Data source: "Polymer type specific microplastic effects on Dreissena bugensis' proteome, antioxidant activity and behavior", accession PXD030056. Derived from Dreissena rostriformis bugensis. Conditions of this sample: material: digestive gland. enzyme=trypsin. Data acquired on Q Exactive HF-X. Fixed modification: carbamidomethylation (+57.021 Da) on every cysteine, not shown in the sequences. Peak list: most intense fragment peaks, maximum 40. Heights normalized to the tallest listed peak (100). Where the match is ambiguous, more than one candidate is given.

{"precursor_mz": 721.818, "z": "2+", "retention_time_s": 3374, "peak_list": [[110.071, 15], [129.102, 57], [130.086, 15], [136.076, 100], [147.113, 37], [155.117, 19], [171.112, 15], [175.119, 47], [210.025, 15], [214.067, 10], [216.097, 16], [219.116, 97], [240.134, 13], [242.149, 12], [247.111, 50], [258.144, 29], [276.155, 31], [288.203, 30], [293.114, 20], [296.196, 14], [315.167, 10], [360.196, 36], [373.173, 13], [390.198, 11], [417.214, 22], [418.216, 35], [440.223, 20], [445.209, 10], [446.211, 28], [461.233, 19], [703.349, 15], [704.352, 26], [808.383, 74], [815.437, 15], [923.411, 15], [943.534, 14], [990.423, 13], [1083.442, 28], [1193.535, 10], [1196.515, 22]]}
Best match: M[Oxidation]VICDPSYAQDK - 0.99
Formula: C60H95N15O22S2
Bonds covered: 7 of 11
Measured neutral mass: 1441.621 Da
Annotation:
  147.11 y1
  390.20 y3
  461.23 y4
  808.38 y7
  923.41 y8
  1083.44 y9
  1196.52 y10
  247.11 b2
  360.20 b3
  129.10 y1-H2O
  130.09 y1-NH3
  373.17 y3-NH3
  296.20 b3-CH4SO
  219.12 a2
  136.08 immonium Y